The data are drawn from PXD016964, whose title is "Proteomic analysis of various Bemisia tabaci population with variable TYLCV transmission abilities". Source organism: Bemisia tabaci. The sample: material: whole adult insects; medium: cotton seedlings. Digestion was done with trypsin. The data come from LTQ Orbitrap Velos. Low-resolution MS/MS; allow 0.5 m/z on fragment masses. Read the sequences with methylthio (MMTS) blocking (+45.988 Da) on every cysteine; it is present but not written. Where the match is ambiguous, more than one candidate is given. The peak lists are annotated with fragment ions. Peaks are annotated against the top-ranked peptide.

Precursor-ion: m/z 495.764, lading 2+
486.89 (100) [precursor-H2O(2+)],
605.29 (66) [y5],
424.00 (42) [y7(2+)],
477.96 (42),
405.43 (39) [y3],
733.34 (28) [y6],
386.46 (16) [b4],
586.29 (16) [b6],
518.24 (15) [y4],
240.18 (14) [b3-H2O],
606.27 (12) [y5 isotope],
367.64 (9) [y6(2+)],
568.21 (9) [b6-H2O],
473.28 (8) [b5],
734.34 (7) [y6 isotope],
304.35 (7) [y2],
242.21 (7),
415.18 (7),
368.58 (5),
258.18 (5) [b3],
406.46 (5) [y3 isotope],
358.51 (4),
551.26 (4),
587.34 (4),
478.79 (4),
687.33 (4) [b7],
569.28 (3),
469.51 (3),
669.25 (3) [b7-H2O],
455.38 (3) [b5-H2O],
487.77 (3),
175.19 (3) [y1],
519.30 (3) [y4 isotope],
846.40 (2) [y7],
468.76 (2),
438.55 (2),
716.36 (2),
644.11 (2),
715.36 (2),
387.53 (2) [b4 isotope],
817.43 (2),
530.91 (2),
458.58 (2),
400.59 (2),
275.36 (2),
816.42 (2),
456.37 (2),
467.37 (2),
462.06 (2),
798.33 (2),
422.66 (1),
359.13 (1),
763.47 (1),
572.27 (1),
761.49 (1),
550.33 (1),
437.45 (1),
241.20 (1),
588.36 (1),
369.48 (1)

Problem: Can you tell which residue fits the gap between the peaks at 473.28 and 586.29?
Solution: A gap of 113.01 fits leucine or isoleucine (L/I), residue mass 113.08.

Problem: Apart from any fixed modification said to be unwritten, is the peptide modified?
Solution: No, none to report.

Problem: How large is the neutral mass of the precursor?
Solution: The m/z less the proton mass (1.00728), all multiplied by 2, is 989.513 Da.

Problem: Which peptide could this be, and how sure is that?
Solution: GSLQSITER
Conf.: 0.99

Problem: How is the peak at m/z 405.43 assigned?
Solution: That's y3 at m/z 405.43, in other words the last 3 residues (TER), charge 1+.

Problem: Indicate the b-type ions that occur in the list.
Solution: b3, b4, b5, b6 and b7.

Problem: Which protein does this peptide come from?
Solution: Myosin heavy chain, muscle (BEMITA_LOCUS1370, A0A9P0A0Z4), residues 898 to 906.